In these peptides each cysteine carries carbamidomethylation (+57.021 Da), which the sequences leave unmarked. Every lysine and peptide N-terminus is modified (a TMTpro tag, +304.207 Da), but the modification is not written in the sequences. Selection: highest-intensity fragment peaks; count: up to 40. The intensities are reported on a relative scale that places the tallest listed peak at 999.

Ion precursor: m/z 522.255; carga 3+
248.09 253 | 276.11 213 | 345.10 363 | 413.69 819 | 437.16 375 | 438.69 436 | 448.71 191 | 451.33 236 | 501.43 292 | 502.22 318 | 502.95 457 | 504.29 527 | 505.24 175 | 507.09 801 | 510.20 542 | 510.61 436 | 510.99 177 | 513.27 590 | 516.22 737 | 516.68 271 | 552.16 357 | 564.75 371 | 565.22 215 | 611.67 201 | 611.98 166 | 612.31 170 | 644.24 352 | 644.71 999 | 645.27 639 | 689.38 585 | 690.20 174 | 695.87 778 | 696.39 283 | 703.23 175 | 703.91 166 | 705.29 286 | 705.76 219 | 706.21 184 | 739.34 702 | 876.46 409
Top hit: SFAEHHDFDR
Certainty: firm
PTMs: only the fixed ones
Molecular formula: C63[13C]7H98N18[15N]2O21
Share of listed intensity explained: 46%
Cleavages seen: 5 of 9
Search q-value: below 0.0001
Protein match: N-formylglutamate deformylase (KY5_5940, A0A291QHC8)
Residues: 80-89
Assignments: {"y3": 437.16, "y4": 552.16, "y5": 689.38, "y5^2+": 345.10, "y6^2+": 413.69, "y6^3+": 276.11, "b4": 739.34, "b5": 876.46, "b5^2+": 438.69, "b6^2+": 507.09, "b7^2+": 564.75, "b9^2+": 695.87, "prec-H2O^3+": 516.22, "y5 iso1": 690.20}

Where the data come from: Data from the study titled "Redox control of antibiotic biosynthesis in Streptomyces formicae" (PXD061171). The sample originates from Streptomyces formicae. Experimental condition: material: whole-cell biomass; medium: SFM agar; time: 5 days growth. Protein digestion was performed with trypsin. Tandem mass spectra were obtained on Orbitrap Eclipse by means of CID fragmentation. MS2 resolution: low (0.5 m/z tolerance).